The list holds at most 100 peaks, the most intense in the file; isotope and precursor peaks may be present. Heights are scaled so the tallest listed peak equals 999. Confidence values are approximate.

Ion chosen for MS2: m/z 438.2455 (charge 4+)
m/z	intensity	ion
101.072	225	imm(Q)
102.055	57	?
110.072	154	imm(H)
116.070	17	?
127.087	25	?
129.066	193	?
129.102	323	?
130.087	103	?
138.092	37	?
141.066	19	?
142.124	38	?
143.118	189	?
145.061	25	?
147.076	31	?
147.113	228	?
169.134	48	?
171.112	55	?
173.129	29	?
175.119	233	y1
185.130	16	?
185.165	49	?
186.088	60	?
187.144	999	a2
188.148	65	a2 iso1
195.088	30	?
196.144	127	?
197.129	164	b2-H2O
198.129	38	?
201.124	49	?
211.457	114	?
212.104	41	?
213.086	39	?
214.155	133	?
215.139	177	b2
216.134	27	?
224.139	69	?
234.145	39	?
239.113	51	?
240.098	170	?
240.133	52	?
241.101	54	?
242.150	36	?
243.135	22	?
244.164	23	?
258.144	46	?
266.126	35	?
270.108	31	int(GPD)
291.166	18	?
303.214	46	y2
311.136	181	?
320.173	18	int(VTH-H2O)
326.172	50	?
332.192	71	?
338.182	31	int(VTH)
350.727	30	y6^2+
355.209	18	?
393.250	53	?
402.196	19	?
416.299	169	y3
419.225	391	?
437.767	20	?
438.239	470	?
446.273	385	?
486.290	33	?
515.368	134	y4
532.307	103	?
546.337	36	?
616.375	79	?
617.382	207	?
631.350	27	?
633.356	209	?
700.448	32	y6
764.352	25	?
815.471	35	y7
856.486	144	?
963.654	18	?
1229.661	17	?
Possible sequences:
1. TLVTHQTGPDGQVIKR, 90%
Mods: none
Chemical formula: C75H128N24O24
Theoretical neutral mass: 1748.9533 Da
Matched intensity: 32%
Backbone bonds with an ion: 7 of 15
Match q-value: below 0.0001
Source protein: Succinate--CoA ligase [ADP-forming] subunit beta (sucC, P80886)
Protein positions: 80-95

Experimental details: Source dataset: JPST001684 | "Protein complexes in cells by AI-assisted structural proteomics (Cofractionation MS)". The sample originates from Bacillus subtilis subsp. subtilis str. 168. Recorded for this sample: strain: 168. Peptides were produced with trypsin as the protease. The mass spectrometer used for acquisition was Q Exactive.